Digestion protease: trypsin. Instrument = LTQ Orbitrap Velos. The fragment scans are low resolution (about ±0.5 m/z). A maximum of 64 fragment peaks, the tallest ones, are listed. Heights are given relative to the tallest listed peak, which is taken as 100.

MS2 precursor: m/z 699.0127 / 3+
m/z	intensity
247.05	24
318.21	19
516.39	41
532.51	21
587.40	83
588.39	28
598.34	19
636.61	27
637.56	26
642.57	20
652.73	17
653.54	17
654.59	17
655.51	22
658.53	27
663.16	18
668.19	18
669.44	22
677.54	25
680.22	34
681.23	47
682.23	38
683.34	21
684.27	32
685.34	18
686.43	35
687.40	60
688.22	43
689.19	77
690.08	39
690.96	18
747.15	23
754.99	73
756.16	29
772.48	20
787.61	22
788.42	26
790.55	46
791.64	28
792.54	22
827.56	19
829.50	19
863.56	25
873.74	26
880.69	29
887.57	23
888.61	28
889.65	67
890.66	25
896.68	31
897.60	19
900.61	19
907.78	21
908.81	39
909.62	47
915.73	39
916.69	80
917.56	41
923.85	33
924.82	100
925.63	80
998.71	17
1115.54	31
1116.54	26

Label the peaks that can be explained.
mz,ion
516.39,y4
587.40,y5
658.53,y6
772.48,y7
829.50,y8
916.69,y9
532.51,y10^2
873.74,y16^2
908.81,y17^2
655.51,y18^3
754.99,b14^2
790.55,b15^2
653.54,b12-H2O^2
588.39,y5+i
917.56,y9+i

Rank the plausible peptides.
MFAYATHPIFSGNAANNLR (90%)